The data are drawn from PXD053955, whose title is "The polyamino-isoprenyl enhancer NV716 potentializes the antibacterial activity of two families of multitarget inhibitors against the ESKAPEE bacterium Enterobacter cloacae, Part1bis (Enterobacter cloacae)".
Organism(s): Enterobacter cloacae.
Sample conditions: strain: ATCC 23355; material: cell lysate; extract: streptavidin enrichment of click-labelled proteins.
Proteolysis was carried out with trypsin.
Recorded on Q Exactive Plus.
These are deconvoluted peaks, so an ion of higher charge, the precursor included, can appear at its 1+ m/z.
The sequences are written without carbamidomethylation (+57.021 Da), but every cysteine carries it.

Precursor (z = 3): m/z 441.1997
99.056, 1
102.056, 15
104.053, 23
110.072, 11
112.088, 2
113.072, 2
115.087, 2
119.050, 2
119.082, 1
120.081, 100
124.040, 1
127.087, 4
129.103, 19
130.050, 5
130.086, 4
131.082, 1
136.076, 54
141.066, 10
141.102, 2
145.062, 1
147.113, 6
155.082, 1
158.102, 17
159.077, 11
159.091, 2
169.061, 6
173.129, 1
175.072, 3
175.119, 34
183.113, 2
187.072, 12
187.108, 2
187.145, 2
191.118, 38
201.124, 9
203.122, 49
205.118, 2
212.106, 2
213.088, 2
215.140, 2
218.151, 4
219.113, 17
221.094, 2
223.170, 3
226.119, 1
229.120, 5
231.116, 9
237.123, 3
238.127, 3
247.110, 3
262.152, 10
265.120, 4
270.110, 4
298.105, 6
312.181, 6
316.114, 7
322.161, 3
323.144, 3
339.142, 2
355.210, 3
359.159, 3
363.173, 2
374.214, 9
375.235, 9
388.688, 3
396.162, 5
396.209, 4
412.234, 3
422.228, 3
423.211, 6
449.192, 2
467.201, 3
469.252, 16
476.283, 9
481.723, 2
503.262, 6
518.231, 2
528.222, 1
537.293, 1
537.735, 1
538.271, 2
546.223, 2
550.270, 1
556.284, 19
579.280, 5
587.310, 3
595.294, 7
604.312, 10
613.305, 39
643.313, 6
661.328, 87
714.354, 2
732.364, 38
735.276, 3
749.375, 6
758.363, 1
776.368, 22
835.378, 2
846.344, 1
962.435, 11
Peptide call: MVEGEYGSGGHAK
Chance of being right: 0.99
Not ruled out: none
PTMs: none; Precursor mass error: +0.3 ppm; Explained intensity: 38%; From protein: Cytosine-specific methyltransferase (HWQ14_02120, A0A7H8UAQ8); Taxon: Enterobacter cloacae; Order not shown by the fragments: M1-V2, G4-E5
Fragment ions:
147.113 → y1
218.151 → y2
355.210 → y3
412.234 → y4
469.252 → y5
556.284 → y6
613.305 → y7
776.368 → y8
388.688 → y8²⁺
962.435 → y10
481.723 → y10²⁺
231.116 → b2
546.223 → b5
129.103 → y1-H2O
130.086 → y1-NH3
201.124 → y2-NH3
538.271 → y6-H2O
595.294 → y7-H2O
758.363 → y8-H2O
203.122 → a2
518.231 → a5
298.105 → int(EGE-H2O)
316.114 → int(EGE)
339.142 → int(SGGH)
102.056 → imm(E)
104.053 → imm(M)
110.072 → imm(H)
136.076 → imm(Y)